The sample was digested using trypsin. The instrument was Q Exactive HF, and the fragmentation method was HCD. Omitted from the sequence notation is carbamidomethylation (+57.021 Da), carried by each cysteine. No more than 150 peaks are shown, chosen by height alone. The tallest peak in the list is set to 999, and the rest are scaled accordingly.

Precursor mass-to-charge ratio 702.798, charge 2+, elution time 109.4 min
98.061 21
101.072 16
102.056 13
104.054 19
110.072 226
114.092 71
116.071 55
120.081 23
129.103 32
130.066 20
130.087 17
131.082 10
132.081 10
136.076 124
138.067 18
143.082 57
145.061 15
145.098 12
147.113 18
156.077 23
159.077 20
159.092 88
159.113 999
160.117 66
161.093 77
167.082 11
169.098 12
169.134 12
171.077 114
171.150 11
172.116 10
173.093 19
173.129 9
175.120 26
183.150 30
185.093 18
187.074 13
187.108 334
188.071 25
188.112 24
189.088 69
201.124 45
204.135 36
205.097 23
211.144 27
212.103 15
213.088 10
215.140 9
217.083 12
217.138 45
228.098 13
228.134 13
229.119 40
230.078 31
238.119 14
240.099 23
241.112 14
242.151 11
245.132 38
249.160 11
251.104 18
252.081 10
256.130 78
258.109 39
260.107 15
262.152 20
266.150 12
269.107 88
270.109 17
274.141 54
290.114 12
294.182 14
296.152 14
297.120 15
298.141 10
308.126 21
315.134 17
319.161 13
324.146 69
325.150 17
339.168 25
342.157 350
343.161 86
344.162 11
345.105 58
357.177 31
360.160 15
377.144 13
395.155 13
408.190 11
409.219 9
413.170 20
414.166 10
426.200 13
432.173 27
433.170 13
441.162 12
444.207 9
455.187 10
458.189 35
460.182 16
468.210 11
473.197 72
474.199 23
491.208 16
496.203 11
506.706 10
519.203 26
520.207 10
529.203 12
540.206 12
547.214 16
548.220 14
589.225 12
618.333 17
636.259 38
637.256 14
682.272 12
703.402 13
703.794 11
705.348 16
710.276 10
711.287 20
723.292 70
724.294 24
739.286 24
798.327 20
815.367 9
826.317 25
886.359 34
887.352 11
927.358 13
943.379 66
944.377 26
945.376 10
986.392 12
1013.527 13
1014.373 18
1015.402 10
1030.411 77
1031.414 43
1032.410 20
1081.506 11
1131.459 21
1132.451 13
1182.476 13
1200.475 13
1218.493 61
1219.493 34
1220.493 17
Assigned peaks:
* 205.097 = y1
* 342.157 = y2
* 473.197 = y3
* 636.259 = y4
* 723.292 = y5
* 886.359 = y6
* 943.379 = y7
* 1030.411 = y8
* 1131.459 = y9
* 1218.493 = y10
* 187.108 = b2
* 274.141 = b3
* 324.146 = y2-H2O
* 455.187 = y3-H2O
* 506.706 = y8-H2O 2+
* 1200.475 = y10-H2O
* 169.098 = b2-H2O
* 256.130 = b3-H2O
* 357.177 = b4-H2O
* 444.207 = b5-H2O
* 159.113 = a2
* 145.061 = internal SG
* 161.093 = internal ST-CO
* 171.077 = internal ST-H2O
* 189.088 = internal ST
* 241.112 = internal MH-CO
* 251.104 = internal YS
* 269.107 = internal MH
* 290.114 = internal SGY-H2O
* 308.126 = internal SGY
* 395.155 = internal SGYS
* 414.166 = internal YSY
* 432.173 = internal YMH
* 519.203 = internal SYMH
* 104.054 = immonium M
* 110.072 = immonium H
* 136.076 = immonium Y
* 159.092 = immonium W
* 160.117 = a2 M+1
* 188.112 = b2 M+1
* 270.109 = internal MH M+1
* 325.150 = y2-H2O M+1
* 343.161 = y2 M+1
* 344.162 = y2 M+2
* 474.199 = y3 M+1
* 520.207 = internal SYMH M+1
* 724.294 = y5 M+1
* 944.377 = y7 M+1
* 945.376 = y7 M+2
* 1031.414 = y8 M+1
* 1032.410 = y8 M+2
* 1219.493 = y10 M+1
* 1220.493 = y10 M+2
Best hit: SVSTSGYSYMHW, secure
Mods: none; Molecular formula: C63H85N15O20S; Monoisotopic mass: 1403.5816 Da; Matched intensity: 67%; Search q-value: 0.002; Cleavage: one end was not made by the enzyme; Residues the ladder does not order: S1-V2